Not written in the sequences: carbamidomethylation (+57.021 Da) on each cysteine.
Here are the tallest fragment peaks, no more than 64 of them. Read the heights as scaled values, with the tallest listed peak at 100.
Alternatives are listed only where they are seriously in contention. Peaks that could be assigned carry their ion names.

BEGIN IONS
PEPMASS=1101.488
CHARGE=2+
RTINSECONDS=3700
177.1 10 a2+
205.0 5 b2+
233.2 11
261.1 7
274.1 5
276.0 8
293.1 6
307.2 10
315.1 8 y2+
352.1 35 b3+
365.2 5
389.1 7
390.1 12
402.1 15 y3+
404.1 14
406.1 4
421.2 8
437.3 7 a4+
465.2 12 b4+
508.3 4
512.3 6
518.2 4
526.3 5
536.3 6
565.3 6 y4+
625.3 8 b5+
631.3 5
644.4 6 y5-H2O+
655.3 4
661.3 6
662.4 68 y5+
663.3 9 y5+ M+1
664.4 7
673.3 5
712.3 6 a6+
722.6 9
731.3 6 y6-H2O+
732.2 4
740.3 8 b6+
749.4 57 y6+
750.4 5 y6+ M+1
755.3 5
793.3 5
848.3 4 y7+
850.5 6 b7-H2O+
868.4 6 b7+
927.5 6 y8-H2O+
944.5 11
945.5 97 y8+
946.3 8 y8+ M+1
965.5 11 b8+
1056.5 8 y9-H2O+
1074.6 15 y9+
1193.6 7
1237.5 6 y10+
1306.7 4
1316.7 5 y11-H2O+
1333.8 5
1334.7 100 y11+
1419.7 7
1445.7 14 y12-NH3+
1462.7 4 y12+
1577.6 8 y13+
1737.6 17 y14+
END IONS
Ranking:
- GFFICDQPYEPVSPYSCK(+8.01) 99%
Molecular formula: C94[13C]6H140N20[15N]2O30S2
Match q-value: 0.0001
Protein's organism: Homo sapiens
Neutral mass: 2200.961 Da
Order not shown by the fragments: G1-F2, C17-K18

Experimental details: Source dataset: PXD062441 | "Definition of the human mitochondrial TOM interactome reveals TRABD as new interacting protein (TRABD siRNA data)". Source organism: Homo sapiens. SILAC-labelled HEK293 Flp-In T-REx cells, siRNA knockdown for 72 h, equal lysate amounts mixed, urea lysis, reduction/alkylation, tryptic in-solution digestion; Vanquish Neo UHPLC coupled to Orbitrap Ascend Tribrid. Sample conditions: strain: HEK293 Flp-In T-REx; material: whole cell lysate; medium: SILAC DMEM high glucose with 10% dialyzed FBS; time: 72 h after siRNA transfection; silac mix: TRABD siRNA versus non-targeting siRNA. The peptides result from digestion with trypsin. Instrument and fragmentation method: Orbitrap Ascend, HCD. MS2 resolution: low (0.5 m/z tolerance).